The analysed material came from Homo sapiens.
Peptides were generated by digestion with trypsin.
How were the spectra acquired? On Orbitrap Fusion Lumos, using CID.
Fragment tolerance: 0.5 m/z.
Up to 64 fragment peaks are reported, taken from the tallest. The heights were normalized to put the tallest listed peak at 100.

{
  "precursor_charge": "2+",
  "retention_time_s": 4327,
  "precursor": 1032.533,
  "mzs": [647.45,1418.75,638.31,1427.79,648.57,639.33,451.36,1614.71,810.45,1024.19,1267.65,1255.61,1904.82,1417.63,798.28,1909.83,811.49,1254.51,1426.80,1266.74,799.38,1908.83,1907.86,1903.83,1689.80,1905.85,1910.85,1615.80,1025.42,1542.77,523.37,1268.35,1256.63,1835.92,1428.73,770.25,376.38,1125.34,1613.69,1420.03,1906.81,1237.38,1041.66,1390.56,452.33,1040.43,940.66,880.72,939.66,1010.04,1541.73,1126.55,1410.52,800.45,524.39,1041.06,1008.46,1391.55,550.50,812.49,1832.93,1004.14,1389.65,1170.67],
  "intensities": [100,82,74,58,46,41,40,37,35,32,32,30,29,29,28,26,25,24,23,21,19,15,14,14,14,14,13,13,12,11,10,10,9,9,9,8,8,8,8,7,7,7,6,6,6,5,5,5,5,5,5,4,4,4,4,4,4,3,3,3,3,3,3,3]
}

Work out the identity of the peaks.
y3 at 647.45, b3 at 638.31, y3 13C at 648.57, y1 at 451.36, y4 at 810.45, b9 at 1417.63, b4 at 798.28, b8 at 1254.51, y9 at 1426.80, y8 at 1266.74, b4 13C at 799.38, b2 at 523.37, a4 at 770.25, b1 at 376.38, b7 at 1125.34, b11 at 1613.69, y1 13C at 452.33, y6 at 1040.43, y5 at 939.66, y10 at 1541.73, b2 13C at 524.39, y2 at 550.50, a9 at 1389.65

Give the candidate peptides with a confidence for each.
[TMTpro]-AFDC[Carbamidomethyl]PETEYPVK[TMTpro]
Confidence: secure

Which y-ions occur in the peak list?
y1, y2, y3, y4, y5, y6, y8, y9 and y10.